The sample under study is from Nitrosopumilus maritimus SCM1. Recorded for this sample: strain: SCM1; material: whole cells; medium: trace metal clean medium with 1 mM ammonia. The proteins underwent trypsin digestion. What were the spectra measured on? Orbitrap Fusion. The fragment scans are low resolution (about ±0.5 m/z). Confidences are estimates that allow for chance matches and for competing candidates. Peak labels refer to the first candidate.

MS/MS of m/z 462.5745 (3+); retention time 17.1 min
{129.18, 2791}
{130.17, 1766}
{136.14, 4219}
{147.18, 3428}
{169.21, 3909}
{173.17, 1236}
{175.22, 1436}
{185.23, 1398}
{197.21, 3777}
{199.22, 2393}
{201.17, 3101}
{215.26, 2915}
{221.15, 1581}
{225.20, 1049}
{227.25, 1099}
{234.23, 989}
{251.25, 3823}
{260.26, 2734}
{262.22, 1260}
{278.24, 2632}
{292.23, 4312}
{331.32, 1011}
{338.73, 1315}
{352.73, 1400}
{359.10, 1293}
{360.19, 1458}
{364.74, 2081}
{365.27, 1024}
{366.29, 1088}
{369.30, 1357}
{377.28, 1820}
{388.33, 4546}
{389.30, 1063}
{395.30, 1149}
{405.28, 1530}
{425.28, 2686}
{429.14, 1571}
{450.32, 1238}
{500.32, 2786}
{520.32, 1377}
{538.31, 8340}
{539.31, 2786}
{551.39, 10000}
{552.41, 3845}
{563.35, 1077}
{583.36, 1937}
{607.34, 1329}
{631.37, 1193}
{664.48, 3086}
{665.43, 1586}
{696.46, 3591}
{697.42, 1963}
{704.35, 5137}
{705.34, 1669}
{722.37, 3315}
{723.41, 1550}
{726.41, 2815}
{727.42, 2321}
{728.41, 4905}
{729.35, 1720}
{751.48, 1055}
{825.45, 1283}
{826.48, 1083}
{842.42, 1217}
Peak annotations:
mz,ion
147.18,y1
260.26,y2
331.32,y3
388.33,y4
551.39,y5
664.48,y6
751.48,y7
251.25,b2
366.29,b3
538.31,b5
722.37,b7
129.18,y1-H2O
405.28,b4-H2O
520.32,b5-H2O
395.30,a4
136.14,imm. Y
389.30,y4 isotope
539.31,b5 isotope
552.41,y5 isotope
665.43,y6 isotope
723.41,b7 isotope
Top hit: LHDGDPSIYGAIK - very high
PTMs: none | Theoretical neutral mass: 1384.6987 Da | Mass error: +2.2 ppm | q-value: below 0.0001 | Observed mass: 1384.702 Da | Order not shown by the fragments: L1-H2, G4-D5